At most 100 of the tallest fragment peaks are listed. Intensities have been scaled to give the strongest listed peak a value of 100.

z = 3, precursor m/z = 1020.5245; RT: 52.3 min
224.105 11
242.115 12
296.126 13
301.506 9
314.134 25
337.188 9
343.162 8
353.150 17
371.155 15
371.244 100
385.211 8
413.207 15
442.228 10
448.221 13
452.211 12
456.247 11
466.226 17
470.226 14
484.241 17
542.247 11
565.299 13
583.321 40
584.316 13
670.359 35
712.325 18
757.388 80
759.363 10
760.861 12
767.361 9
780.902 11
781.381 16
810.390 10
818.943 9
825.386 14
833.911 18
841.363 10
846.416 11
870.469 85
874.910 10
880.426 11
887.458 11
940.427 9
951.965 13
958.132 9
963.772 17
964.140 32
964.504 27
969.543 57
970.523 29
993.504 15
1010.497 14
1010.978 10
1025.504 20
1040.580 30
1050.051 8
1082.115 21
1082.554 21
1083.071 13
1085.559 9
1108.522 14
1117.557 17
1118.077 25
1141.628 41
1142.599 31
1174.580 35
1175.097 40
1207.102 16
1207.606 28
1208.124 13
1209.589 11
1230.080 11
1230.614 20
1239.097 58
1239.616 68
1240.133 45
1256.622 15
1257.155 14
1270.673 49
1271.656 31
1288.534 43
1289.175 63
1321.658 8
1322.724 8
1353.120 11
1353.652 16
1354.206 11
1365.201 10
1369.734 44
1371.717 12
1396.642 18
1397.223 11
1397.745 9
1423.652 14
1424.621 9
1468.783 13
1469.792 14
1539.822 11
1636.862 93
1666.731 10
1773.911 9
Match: IGPSEVENALM(+15.99)EHPAVVETAVISSPDPVR
Conf.: almost certain, 99%
Runners-up: n/a
Monoisotopic mass: 3058.5281 Da; Share of listed intensity explained: 52%; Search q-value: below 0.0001; Source protein: Acyl-coenzyme A synthetase ACSM2A, mitochondrial (ACSM2A, Q08AH3)
Identified fragments: 371.244: y3+ | 583.321: y5+ | 670.359: y6+ | 757.388: y7+ | 870.469: y8+ | 969.543: y9+ | 1040.580: y10+ | 1141.628: y11+ | 1270.673: y12+ | 1369.734: y13+ | 1468.783: y14+ | 1539.822: y15+ | 1636.862: y16+ | 818.943: y16++ | 1025.504: y19++ | 1117.557: y21++ | 1174.580: y22++ | 484.241: b5+ | 1010.497: b10+ | 1423.652: b13+ | 712.325: b13++ | 760.861: b14++ | 1239.097: b24++ | 1142.599: y22-CH4SO++ | 337.188: b4-H2O+ | 466.226: b5-H2O+ | 565.299: b6-H2O+ | 993.504: b10-NH3+ | 1230.614: b24-NH3++ | 456.247: a5+ | 224.105: internal GPS-H2O | 242.115: internal GPS | 296.126: internal PSE-H2O | 314.134: internal PSE | 343.162: internal VEN | 371.155: internal GPSE | 385.211: internal ISSP | 542.247: internal PSEVE | 1469.792: y14+ M+1

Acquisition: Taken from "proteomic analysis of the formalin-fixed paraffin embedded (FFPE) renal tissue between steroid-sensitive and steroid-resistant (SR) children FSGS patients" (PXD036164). Sample origin: Homo sapiens. Sample details: material: kidney biopsy, formalin-fixed paraffin-embedded; clinical group: focal segmental glomerulosclerosis (children). The proteins had been digested by trypsin. Measured on Q Exactive HF (HCD).